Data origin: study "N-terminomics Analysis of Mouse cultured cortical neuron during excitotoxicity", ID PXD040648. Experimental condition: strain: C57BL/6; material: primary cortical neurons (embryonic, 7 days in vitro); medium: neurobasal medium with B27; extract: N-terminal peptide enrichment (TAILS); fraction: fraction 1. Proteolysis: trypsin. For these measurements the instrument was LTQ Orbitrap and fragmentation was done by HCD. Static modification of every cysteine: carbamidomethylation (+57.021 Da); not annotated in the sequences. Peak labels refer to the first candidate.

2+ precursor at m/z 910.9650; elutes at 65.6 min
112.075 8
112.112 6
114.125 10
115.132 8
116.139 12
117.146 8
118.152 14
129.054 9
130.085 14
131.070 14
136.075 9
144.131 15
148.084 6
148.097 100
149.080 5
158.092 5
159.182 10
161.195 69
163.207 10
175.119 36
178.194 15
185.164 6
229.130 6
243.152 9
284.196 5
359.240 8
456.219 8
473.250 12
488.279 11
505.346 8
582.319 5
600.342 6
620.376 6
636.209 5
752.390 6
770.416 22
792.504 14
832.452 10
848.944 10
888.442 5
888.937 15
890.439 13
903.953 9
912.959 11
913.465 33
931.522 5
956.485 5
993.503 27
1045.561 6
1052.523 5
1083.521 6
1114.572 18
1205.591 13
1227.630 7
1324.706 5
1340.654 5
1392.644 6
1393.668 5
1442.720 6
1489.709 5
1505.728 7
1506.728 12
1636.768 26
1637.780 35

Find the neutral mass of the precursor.
The calculation (m/z − 1.00728) × 2 returns 1819.915 Da.

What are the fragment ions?
175.119: y1 +R; 359.240: y3 +LA; 488.279: y4 +E; 993.503: y8; 1205.591: y10 +PD; 1505.728: y13 +NVS; 1636.768: y14 +M; 185.164: b1 +[Dimethyl]-K[Dimethyl]; 158.092: y1-NH3; 229.130: y2-NH3; 136.075: imm Y; 1506.728: y13+i; 1637.780: y14+i

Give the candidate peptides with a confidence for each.
[Dimethyl]-K[Dimethyl]MNVSPDVNYEELAR, probable

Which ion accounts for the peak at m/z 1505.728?
The identity of the m/z 1505.728 peak is y13: the last 13 residues (NVSPDVNYEELAR), charge 1+.

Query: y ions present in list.
y1, y3, y4, y8, y10, y13 and y14.

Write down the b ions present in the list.
b1.

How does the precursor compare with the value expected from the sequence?
The error is +0.9 ppm relative to the theoretical m/z of 910.9642.